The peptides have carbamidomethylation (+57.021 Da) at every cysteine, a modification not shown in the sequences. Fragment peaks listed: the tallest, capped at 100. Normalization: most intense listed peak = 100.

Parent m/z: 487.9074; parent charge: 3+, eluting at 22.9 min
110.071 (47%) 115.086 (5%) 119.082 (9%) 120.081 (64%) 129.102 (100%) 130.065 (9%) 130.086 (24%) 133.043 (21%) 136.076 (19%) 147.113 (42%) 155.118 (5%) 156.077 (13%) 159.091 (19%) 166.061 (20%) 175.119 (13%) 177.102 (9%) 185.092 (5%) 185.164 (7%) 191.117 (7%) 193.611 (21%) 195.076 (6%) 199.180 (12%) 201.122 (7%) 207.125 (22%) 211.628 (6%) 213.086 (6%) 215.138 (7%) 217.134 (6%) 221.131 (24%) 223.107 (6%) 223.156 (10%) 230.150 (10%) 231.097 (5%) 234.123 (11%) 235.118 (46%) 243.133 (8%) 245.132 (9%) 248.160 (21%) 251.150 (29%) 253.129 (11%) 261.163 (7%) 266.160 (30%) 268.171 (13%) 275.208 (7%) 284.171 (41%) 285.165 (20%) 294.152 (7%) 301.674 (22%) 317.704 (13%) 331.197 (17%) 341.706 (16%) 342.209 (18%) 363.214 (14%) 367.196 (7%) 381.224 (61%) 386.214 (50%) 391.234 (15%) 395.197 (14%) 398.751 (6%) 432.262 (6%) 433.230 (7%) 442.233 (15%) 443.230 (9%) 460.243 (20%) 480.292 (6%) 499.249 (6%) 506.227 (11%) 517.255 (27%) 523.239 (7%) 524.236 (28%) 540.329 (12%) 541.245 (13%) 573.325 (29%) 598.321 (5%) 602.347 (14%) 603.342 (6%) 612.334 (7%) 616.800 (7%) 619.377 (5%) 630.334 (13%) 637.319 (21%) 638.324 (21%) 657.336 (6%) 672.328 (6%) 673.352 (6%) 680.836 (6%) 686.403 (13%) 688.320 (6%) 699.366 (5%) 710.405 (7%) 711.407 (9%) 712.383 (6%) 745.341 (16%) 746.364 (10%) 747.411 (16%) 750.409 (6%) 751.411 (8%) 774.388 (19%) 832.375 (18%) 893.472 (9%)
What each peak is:
ion	m/z
y1 +K	147.113
y2 +H	284.171
y3 +P	381.224
y3++	191.117
y4 +C	541.245
y5 +F	688.320
y6 +G	745.341
y7 +S	832.375
y10++ +RML	616.800
y11++ +Q	680.836
b3 +TQR	386.214
b3++	193.611
b4 +M	517.255
b5 +L	630.334
b7 +SG	774.388
y1-H2O	129.102
y1-NH3	130.086
y2-H2O	266.160
y3-H2O	363.214
y4-NH3	524.236
y11-NH3++	672.328
b2-NH3	213.086
b4-H2O	499.249
b5-H2O	612.334
b6-H2O	699.366
a5	602.347
imm. H	110.071
imm. F	120.081
imm. C(cam)	133.043
Peptide candidates:
1. TQRMLSGFCPHK (almost certain)
Error: -0.9 ppm
Measured neutral mass: 1460.700 Da
Stretches of unproven order: none

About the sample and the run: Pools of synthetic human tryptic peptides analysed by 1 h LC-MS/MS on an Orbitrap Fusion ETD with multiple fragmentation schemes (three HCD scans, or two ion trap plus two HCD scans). Experimental condition: run type: standard. Ion dissociation was performed by HCD. No biological sample was used; the peptides were synthesised.